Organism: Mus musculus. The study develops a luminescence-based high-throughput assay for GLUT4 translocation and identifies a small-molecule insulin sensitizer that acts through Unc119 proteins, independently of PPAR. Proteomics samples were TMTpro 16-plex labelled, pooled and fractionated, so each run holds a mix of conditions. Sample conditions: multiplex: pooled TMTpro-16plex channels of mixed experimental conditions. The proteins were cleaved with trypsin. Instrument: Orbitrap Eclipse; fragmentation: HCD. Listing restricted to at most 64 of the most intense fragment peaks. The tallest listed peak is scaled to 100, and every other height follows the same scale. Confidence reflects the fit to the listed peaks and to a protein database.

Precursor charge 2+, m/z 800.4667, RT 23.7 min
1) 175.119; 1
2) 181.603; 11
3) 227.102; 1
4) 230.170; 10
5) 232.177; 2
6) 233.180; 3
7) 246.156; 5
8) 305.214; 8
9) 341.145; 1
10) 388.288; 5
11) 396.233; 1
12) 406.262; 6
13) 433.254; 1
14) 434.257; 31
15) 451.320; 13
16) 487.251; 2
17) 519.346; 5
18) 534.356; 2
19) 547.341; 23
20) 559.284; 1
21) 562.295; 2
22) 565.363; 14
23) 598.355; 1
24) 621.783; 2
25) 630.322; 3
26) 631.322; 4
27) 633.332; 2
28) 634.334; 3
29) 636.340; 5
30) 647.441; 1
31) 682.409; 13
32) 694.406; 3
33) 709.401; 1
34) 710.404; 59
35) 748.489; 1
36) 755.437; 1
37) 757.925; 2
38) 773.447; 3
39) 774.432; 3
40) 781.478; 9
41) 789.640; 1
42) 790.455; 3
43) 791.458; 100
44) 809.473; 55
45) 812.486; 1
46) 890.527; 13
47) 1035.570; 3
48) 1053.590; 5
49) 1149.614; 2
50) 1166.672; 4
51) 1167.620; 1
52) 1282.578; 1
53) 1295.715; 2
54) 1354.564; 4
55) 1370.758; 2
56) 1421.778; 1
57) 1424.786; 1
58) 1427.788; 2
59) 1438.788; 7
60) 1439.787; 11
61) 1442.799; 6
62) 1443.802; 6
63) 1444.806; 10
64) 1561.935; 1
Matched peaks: [(451.320, "y(1)"), (565.363, "y(2)"), (694.406, "y(3)"), (791.458, "y(4)"), (396.233, "y(4)++"), (890.527, "y(5)"), (1053.590, "y(6)"), (1166.672, "y(7)"), (434.257, "b(1)"), (547.341, "b(2)"), (710.404, "b(3)"), (809.473, "b(4)"), (1035.570, "b(6)"), (1149.614, "b(7)"), (773.447, "y(4)-H2O"), (774.432, "y(4)-NH3"), (406.262, "a(1)"), (519.346, "a(2)"), (682.409, "a(3)"), (781.478, "a(4)"), (227.102, "internal PE"), (341.145, "internal PEN"), (305.214, "tag ion")]
Putative peptide: (tmtpro)-ELYVPENK(tmtpro) [99%]
PTMs: a TMTpro tag on the N-terminus and a TMTpro tag on K8; Theoretical neutral mass: 1598.9165 Da; Precursor mass error: +1.5 ppm; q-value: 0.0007; From protein: Bifunctional 3'-phosphoadenosine 5'-phosphosulfate synthase 1 (Papss1, Q60967); Order taken from the database: none